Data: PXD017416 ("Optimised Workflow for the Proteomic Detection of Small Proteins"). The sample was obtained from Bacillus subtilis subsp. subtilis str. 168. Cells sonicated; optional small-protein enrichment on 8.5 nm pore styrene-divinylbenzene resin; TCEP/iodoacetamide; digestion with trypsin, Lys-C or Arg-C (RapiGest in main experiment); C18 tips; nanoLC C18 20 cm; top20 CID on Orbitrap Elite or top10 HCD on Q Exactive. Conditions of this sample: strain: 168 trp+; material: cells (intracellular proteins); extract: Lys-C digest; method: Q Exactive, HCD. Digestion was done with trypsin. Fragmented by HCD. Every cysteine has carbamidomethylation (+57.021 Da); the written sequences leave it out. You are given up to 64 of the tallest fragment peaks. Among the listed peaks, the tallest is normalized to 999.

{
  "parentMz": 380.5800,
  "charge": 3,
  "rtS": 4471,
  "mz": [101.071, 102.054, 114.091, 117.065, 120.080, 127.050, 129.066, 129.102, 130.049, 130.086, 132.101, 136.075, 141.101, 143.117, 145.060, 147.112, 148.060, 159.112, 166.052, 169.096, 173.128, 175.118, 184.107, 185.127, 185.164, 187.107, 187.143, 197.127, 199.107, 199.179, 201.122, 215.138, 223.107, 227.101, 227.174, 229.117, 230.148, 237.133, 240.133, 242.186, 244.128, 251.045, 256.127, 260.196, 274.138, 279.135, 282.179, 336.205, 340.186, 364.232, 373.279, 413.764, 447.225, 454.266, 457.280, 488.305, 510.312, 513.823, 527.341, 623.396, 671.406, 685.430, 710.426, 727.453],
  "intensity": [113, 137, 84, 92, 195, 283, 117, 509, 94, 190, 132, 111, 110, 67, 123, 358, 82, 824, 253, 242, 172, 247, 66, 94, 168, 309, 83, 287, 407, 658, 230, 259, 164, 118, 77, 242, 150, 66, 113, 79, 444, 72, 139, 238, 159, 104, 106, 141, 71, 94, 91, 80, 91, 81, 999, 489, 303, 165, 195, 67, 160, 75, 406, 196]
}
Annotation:
mz,ion
175.12,y(1)
527.34,y(4)
727.45,y(6)
364.23,y(6)²⁺
413.76,y(7)²⁺
457.28,y(8)²⁺
513.82,y(9)²⁺
227.17,b(2)
510.31,y(4)-NH3
623.40,y(5)-NH3
710.43,y(6)-NH3
199.18,a(2)
256.13,internal SVS-H2O
274.14,internal SVS
Hits:
#1 LISVSLPRVR (confident, 99%)
PTMs: none; Calculated mass: 1138.7186 Da; Precursor error: -0.4 ppm; Share of listed intensity explained: 29%; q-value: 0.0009; Order not fixed by the main ion series: S5-L6, P7-V9